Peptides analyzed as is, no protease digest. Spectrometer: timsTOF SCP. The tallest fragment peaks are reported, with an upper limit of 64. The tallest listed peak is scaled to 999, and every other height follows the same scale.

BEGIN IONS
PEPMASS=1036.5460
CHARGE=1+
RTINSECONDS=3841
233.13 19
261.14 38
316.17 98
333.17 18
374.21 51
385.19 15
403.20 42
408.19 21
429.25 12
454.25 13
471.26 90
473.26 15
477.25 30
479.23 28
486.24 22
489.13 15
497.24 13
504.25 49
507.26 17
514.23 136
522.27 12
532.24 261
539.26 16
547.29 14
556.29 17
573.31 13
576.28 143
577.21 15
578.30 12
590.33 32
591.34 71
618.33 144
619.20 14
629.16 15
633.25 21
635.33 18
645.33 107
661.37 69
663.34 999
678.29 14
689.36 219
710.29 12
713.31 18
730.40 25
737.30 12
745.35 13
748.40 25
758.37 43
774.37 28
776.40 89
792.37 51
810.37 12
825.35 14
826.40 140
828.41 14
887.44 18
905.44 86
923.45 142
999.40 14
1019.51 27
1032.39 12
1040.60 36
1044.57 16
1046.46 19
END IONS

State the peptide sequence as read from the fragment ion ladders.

Precursor record: m/z 1036.5460 | charge 1+ | neutral mass 1035.539 Da.

y ladder as read from the C-terminus, with water plus a proton (19.018) as the base:
y2 261.14: +242.12 = tentatively E + L/I, or K + N, order unknown
y? 663.34: +402.20 = an unread stretch
y? 826.40: +163.06 = Y
y? 923.45: +97.05 = P
Step from the last y ion to MH+: 113.10 = L/I

b fragments, read from the N-terminus, starting with one proton (1.007):
b? 374.21: +373.20 = an unread stretch
b? 471.26: +97.05 = P
b? 618.33: +147.07 = F
b? 689.36: +71.03 = A
b? 776.40: +87.04 = S
b? 905.44: +129.04 = E
Remaining mass between the last b ion and MH+ - H2O: 113.10 = L/I

The peptide that matches is LPYPFASEI, with a calculated mass of 1035.528 Da. The steps do not tell L from I, so the letters chosen there are not shown by the ladders.

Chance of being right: 99%
Annotated peaks: 261.14: y2, 316.17: int PFA, 374.21: b3, 403.20: int PFAS, 408.19: int YPF, 471.26: b4, 479.23: int YPFA, 532.24: int PFASE, 576.28: int PYPFA, 590.33: a5, 618.33: b5, 645.33: y6-H2O, 661.37: a6, 663.34: y6, 689.36: b6, 748.40: a7, 776.40: b7, 826.40: y7, 887.44: b8-H2O, 905.44: b8, 923.45: y8, 1019.51: parent-NH3